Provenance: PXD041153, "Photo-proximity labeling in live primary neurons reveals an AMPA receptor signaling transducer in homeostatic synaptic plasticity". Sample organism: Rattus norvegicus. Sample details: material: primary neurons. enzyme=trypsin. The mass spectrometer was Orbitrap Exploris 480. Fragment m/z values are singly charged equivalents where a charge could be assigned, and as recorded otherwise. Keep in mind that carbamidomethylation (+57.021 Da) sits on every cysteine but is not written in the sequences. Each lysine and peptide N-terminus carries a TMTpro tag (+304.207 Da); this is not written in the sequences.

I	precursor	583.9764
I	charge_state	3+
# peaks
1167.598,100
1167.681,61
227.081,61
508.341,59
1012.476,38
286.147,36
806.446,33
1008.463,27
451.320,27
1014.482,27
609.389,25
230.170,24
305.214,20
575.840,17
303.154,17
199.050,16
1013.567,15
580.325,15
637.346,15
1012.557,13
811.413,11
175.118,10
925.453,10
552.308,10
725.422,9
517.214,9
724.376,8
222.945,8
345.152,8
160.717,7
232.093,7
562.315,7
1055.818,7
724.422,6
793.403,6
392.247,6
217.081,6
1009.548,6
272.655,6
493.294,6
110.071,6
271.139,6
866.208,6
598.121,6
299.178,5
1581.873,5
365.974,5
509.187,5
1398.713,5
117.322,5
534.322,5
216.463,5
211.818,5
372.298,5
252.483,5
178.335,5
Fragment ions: 508.341 -> y2, 451.320 -> y1, 609.389 -> y3, 305.214 -> cleaved tag, 580.325 -> b3, 637.346 -> b4, 811.413 -> b6, 925.453 -> b7, 724.376 -> b5, 232.093 -> internal-SGS, 562.315 -> b3-H2O, 724.422 -> y4, 793.403 -> b6-H2O, 392.247 -> b1, 493.294 -> b2
Peptide candidates:
  STSGSSNTDTGK, probability 0.99
Mods: only the fixed ones
Chemical formula: C58[13C]14H122N16[15N]4O29
Calculated mass: 1748.9038 Da
Mass error: +2.1 ppm
Backbone bonds with an ion: 11 of 11
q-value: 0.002
Observed mass: 1748.907 Da
Cleavage: one end was not made by the enzyme